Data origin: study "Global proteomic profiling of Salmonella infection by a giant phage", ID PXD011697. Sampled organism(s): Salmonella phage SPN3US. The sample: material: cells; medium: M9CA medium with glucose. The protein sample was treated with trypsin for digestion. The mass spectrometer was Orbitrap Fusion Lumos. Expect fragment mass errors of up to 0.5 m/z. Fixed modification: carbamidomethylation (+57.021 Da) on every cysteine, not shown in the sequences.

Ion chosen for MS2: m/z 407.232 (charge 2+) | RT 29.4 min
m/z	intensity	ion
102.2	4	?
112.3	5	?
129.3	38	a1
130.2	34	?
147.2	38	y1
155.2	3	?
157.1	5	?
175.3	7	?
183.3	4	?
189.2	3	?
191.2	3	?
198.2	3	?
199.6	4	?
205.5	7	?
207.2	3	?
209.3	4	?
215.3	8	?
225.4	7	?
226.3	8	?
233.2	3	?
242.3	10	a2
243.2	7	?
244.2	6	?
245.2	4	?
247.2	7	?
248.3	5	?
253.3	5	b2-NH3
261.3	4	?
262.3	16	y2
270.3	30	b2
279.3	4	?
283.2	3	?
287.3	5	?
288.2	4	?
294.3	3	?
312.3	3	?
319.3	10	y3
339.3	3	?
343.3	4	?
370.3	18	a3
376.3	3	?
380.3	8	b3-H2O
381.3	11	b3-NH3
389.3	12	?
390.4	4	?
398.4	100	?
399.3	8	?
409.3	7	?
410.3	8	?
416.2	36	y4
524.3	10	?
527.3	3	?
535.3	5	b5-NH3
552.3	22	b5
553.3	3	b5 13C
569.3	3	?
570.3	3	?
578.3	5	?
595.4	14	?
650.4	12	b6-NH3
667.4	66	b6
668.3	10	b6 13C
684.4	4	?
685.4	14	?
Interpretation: RIQPGDK - 0.99
Calculated monoisotopic mass: 812.4505 Da; Intensity explained: 47%; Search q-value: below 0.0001; Order taken from the database: R1-I2